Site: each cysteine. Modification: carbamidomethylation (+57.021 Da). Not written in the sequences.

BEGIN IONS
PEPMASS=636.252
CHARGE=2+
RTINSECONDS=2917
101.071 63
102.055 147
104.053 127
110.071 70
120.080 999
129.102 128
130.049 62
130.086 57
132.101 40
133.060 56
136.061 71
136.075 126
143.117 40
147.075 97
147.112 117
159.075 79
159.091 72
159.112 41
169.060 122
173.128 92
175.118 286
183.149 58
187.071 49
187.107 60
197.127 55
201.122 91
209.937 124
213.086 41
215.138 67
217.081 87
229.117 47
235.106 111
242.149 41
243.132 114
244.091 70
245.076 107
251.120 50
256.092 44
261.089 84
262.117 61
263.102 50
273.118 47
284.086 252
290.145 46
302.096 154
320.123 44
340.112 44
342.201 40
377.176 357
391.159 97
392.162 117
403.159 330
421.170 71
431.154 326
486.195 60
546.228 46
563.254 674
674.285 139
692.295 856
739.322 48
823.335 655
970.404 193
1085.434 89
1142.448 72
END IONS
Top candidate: EGDFMEWSDR [99%]
Molecular formula: C54H74N14O20S
Calculated monoisotopic mass: 1270.4925 Da
Share of listed intensity explained: 71%
Backbone bonds with an ion: 9 of 9
Protein match: Zinc finger RNA-binding protein-like (LOC116290562, A0A6P8HAJ9)
Location: 612-621
Precursor neutral mass: 1270.489 Da
Order taken from the database: none
Ions assigned: 175.12 y1 +R, 290.15 y2 +D, 377.18 y3 +S, 563.25 y4 +W, 692.30 y5 +E, 823.34 y6 +M, 970.40 y7 +F, 1085.43 y8 +D, 1142.45 y9 +G, 187.07 b2 +EG, 302.10 b3 +D, 273.12 y2-17, 546.23 y4-17, 674.29 y5-18, 169.06 b2-18, 284.09 b3-18, 431.15 b4-18, 102.06 a1, 159.08 a2, 235.11 internal-DF-28, 261.09 internal-ME, 263.10 internal-DF, 320.12 internal-GDF, 403.16 internal-EWS, 104.05 imm. M, 120.08 imm. F, 159.09 imm. W

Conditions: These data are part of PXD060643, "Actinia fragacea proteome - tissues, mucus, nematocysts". The sample was obtained from Actinia fragacea. Sample details: extract: SDT buffer protein extract, trypsin digest. Protein cleavage by trypsin. The instrument in this experiment was Q Exactive HF; ions were fragmented by HCD.